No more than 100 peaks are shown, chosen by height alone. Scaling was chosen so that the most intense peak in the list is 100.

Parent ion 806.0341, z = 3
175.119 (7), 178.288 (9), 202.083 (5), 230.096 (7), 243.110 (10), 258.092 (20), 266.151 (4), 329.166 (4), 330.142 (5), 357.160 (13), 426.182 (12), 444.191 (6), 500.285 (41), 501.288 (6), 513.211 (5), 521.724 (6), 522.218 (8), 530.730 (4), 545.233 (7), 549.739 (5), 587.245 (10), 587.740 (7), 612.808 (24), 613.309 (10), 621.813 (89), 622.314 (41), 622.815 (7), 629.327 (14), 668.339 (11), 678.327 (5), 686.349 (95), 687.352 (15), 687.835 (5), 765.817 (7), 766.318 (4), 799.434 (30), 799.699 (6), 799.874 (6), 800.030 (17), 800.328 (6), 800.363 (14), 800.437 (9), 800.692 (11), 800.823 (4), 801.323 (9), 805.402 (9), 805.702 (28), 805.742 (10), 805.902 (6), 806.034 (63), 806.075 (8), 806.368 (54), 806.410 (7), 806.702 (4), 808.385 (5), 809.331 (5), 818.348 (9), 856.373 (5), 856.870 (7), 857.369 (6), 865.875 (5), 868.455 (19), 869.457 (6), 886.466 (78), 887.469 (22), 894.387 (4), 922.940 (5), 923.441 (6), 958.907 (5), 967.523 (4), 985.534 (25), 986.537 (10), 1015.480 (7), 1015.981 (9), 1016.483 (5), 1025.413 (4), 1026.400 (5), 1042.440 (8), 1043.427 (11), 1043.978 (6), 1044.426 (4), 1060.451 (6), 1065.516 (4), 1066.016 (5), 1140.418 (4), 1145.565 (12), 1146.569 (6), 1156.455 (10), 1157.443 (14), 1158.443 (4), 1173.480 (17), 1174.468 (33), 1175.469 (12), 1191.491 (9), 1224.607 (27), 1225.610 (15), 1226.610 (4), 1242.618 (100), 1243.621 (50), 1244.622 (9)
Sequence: SNQNTC[Carbamidomethyl]IN[Ammonia-loss]QMPC[Carbamidomethyl]VSLGEPVER
Confidence: 60%
Alternatives: SNQNTC[Carbamidomethyl]INQ[Ammonia-loss]MPC[Carbamidomethyl]VSLGEPVER, 15%
The peaks do not settle the modification site.
Marked peaks (top candidate):
  1242.618 y11
  686.349 y6
  621.813 y11^2
  886.466 y8
  806.034 precursor^3
  806.368 precursor^3 isotope
  1243.621 y11 isotope
  500.285 y4
  622.314 y11^2 isotope
  1174.468 b10
  799.434 y7
  1224.607 y11-H2O
  985.534 y9
  612.808 y11-H2O^2
  887.469 y8 isotope
  258.092 int(PC[Carbamidomethyl])
  868.455 y8-H2O
  800.030 precursor-H2O^3
  687.352 y6 isotope
  1225.610 y11-H2O isotope
  629.327 y5
  1157.443 b10-NH3
  800.363 precursor-H2O^3 isotope
  357.160 int(QMP)
  1145.565 y10
  1175.469 b10 isotope
  668.339 y6-H2O
  1043.427 b9
  800.692 precursor-H2O^3 2nd isotope
  1156.455 b10-H2O
  613.309 y11-H2O^2 isotope
  243.110 int(NQ)
  986.537 y9 isotope
  801.323 b7-NH3
  1244.622 y11 2nd isotope
  818.348 b7
  230.096 int(PC[Carbamidomethyl]-CO)
  545.233 b5
  175.119 y1
  622.815 y11^2 2nd isotope
  501.288 y4 isotope
  799.874 y14^2
  869.457 y8-H2O isotope
  1146.569 y10 isotope
  1043.978 y18^2
  444.191 int(PC[Carbamidomethyl]VS)
  678.327 y12-H2O^2
  330.142 b3
  202.083 b2
  1026.400 b9-NH3
  967.523 y9-H2O
  1226.610 y11-H2O 2nd isotope
  1158.443 b10-NH3 isotope
  1025.413 b9-H2O
  1044.426 b9 isotope
  806.702 precursor^3 2nd isotope

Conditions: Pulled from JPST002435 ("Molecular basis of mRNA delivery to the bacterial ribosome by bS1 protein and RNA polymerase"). Organism(s): Escherichia coli. Whole-cell cross-linking of E. coli, RpoB pull-down, digestion, peptide size-exclusion chromatography fractionation; LC-MS/MS on Orbitrap Fusion Lumos. Sample details: fraction: peptide SEC fraction 9. The sample was digested using trypsin. MS instrument: Orbitrap Fusion Lumos | fragmentation: HCD.